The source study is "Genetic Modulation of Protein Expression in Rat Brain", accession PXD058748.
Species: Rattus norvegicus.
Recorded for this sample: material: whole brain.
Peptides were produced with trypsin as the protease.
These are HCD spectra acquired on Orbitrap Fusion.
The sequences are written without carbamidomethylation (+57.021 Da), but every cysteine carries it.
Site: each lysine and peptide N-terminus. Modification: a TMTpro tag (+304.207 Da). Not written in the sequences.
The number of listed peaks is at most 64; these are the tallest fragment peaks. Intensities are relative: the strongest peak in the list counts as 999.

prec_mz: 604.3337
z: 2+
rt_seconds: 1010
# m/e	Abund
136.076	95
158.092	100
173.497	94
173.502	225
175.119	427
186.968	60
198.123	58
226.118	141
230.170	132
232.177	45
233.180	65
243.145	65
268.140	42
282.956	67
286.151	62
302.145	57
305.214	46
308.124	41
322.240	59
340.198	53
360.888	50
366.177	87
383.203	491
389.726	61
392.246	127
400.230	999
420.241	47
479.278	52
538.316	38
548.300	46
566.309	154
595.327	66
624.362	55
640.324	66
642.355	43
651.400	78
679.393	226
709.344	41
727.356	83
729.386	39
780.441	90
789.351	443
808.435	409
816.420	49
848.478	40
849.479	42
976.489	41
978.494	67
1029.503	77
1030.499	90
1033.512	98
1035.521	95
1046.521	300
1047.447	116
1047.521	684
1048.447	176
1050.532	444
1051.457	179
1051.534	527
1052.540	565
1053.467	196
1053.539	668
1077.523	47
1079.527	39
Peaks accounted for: 175.119 is y1, 400.230 is y3, 642.355 is y5, 729.386 is y6, 816.420 is y7, 392.246 is b1, 479.278 is b2, 566.309 is b3, 679.393 is b4, 808.435 is b5, 158.092 is y1-NH3, 286.151 is y2-NH3, 383.203 is y3-NH3, 548.300 is b3-H2O, 538.316 is a3, 651.400 is a4, 780.441 is a5, 595.327 is precursor-H2O++, 305.214 is tag ion
Best candidate: SSSLEPQR
How sure: 99%
Mods: only the fixed ones
Elemental formula: C44[13C]7H87N13[15N]2O18
Precursor error: -0.0 ppm
Explained intensity: 34%
Cleavages seen: 6 of 7
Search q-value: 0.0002
From protein: Transmembrane and coiled-coil domain family 2 (Tmcc2, D3ZE26)
Taxon: Rattus norvegicus